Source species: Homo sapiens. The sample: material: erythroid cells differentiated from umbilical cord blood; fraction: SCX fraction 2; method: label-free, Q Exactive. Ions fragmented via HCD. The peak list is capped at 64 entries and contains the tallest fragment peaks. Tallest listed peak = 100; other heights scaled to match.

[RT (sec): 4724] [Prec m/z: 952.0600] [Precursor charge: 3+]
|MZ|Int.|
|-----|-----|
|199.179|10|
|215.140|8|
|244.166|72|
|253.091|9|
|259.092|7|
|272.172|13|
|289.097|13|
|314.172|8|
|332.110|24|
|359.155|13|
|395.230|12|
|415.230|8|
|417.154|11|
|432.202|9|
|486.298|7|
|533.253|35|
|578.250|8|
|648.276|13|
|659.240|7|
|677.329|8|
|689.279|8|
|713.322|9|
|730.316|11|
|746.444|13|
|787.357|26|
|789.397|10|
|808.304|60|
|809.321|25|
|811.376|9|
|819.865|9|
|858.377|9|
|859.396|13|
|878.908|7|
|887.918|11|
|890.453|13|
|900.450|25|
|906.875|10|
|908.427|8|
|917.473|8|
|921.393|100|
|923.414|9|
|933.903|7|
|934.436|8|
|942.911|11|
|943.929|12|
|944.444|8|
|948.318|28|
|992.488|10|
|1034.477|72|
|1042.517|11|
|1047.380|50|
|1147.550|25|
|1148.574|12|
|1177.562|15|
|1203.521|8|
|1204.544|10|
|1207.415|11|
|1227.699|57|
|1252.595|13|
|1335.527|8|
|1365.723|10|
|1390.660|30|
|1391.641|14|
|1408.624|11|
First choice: DHQDYC[Carbamidomethyl]EVC[Carbamidomethyl]QQGGEIILC[Carbamidomethyl]DTC[Carbamidomethyl]PR isolated at M+1
Estimated probability: 75%
Other contenders: DHQDYC[Carbamidomethyl]EVC[Carbamidomethyl]QQ[Deamidated]GGEIILC[Carbamidomethyl]DTC[Carbamidomethyl]PR 10%
Either deamidation, or the instrument picked a heavier isotope.
Precursor neutral mass: 2853.158 Da (M+1 peak)
Annotated peaks (first sequence): {"b2": 253.091, "y2": 272.172, "internal C[Carbamidomethyl]Q": 289.097, "internal C[Carbamidomethyl]QQ": 417.154, "y3": 432.202, "y4": 533.253, "y5": 648.276, "b5": 659.240, "y6": 808.304, "y7": 921.393, "y16-H2O++": 944.444, "b7": 948.318, "y8": 1034.477, "b8": 1047.380, "y9": 1147.550, "b9": 1207.415, "y12": 1390.660}